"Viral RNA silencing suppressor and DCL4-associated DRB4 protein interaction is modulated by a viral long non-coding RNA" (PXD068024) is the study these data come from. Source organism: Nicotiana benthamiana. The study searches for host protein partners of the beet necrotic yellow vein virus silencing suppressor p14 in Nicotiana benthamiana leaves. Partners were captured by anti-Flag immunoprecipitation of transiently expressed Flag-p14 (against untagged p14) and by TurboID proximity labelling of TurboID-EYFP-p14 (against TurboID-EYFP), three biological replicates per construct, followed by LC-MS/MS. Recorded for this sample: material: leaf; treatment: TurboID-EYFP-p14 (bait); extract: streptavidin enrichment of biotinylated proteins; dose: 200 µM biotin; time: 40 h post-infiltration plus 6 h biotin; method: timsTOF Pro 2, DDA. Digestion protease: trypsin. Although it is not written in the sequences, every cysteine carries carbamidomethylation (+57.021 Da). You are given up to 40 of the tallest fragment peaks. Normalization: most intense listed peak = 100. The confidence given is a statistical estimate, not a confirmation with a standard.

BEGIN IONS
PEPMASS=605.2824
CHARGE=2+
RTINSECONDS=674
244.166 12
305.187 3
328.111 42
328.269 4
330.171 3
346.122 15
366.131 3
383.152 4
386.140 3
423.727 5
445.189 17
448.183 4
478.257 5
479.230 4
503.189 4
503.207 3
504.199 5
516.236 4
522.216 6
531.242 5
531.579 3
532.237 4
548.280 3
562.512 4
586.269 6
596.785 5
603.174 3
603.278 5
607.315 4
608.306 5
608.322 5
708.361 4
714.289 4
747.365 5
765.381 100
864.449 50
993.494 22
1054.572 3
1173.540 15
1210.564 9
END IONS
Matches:
- DTEVGTEYAPK - 99%
PTMs: none; Theoretical neutral mass: 1208.5561 Da; Explained intensity: 69%; Backbone bonds with an ion: 7 of 10; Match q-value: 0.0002
Fragment ions:
244.166	y2
328.111	b3-H2O
346.122	b3
423.727	y8-H2O++
445.189	b4
478.257	y4
607.315	y5
708.361	y6
714.289	b7-H2O
747.365	y7-H2O
765.381	y7
864.449	y8
993.494	y9